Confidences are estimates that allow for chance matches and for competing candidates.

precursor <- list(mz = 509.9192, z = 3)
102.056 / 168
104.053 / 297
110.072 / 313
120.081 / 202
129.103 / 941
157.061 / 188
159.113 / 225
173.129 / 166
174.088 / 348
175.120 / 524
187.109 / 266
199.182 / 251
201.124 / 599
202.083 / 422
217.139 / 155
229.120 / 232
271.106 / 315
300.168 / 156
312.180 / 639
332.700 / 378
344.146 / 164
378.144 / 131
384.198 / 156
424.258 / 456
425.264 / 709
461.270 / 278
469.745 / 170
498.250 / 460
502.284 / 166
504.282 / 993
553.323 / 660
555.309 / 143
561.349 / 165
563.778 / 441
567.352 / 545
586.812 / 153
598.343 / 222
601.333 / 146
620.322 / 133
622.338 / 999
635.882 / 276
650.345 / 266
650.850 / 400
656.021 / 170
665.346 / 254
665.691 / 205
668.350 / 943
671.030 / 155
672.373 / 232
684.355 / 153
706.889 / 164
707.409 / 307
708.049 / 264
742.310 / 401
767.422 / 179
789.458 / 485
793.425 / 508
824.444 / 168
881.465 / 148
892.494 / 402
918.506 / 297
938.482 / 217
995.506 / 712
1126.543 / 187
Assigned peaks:
imm M 104.053
imm H 110.072
a2 174.088
y1 175.120
b2 202.083
b3-H2O 271.106
y2 312.180
y3 425.264
y10++ 469.745
y5 553.323
y12++ 563.778
y13++ 620.322
y6-H2O 650.345
y6 668.350
y7 767.422
y8 824.444
y9 881.465
y10 938.482
y11 995.506
y12 1126.543
ID: NSSLMGGGGVDGAIHR
Confidence: 0.99
Monoisotopic mass: 1526.7260 Da | Mass error: +6.4 ppm | Share of listed intensity explained: 36% | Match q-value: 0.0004 | Residues the ladder does not order: N1-S2, G12-A13

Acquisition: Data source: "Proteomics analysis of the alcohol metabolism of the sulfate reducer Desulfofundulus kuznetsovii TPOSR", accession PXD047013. The biological source of the sample is Desulfofundulus sp. TPOSR. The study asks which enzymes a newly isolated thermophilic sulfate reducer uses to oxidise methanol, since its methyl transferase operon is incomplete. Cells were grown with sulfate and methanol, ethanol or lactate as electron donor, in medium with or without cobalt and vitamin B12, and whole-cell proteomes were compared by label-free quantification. Recorded for this sample: strain: TPOSR (DSM 110707); genome: GCF_011393055.1; material: cells; time: mid-exponential phase. The enzyme used for digestion was trypsin. Instrument: Orbitrap Exploris 480, HCD.